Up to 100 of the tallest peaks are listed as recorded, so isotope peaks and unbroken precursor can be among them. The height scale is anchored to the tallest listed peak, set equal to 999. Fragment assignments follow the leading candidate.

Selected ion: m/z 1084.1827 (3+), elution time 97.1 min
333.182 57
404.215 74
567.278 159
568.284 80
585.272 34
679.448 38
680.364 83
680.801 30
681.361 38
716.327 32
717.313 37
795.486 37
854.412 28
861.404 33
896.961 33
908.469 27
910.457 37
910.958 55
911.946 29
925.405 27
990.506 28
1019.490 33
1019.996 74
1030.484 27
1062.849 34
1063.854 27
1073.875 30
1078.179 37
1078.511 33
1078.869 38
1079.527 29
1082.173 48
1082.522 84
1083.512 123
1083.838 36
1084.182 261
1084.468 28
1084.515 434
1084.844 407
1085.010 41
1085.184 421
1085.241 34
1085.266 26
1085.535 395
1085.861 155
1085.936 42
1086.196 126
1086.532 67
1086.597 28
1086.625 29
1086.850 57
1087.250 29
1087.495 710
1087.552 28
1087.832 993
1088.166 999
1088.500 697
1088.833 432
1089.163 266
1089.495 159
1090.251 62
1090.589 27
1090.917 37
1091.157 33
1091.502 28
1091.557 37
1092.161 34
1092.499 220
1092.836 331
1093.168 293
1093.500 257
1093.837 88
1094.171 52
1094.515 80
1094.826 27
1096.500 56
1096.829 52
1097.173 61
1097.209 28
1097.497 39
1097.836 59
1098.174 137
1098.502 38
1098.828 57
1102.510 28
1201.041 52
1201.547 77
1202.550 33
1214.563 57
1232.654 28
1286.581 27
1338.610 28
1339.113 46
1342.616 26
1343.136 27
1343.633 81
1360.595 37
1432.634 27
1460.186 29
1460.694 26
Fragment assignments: 333.182 y3; 404.215 y4; 567.278 y5; 680.364 y6; 908.469 y8; 1082.522 y9; 1360.595 y11; 680.801 y11 2+; 716.327 y12 2+; 679.448 b7; 1232.654 b12; 910.457 b18 2+; 1019.490 b20 2+; 1342.616 b25 2+; 1062.849 p-CH4SO 3+; 1078.179 p-H2O 3+; 1084.182 p 3+; 568.284 y5 isotope; 681.361 y6 isotope; 910.958 b18 2+ isotope; 1019.996 b20 2+ isotope; 1078.511 p-H2O 3+ isotope; 1084.515 p 3+ isotope; 1084.844 p 3+ 2nd isotope; 1085.184 p 3+ 3rd isotope
Candidate: KPVIAAVN(+0.98)GYAFGGGC(+71.04)ELAM(+15.99)MC(+71.04)DIIYAGEK [probable]
Error: +1.4 ppm; Explained intensity: 23%; Cleavages seen: 11 of 29; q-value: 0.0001; Protein match: Enoyl-CoA hydratase, mitochondrial (ECHS1, P30084); Position in protein: 128-157; Residues the ladder does not order: K1-V7, N8-F12, G13-L18, D23-I24, G28-K30

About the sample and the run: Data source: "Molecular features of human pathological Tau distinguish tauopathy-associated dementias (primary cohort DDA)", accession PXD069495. The analysed material came from Homo sapiens. Experimental condition: material: cerebral cortex; clinical group: chronic traumatic encephalopathy; extract: sarkosyl-insoluble fraction. The proteins underwent trypsin digestion. Tandem mass spectra were obtained on timsTOF Pro.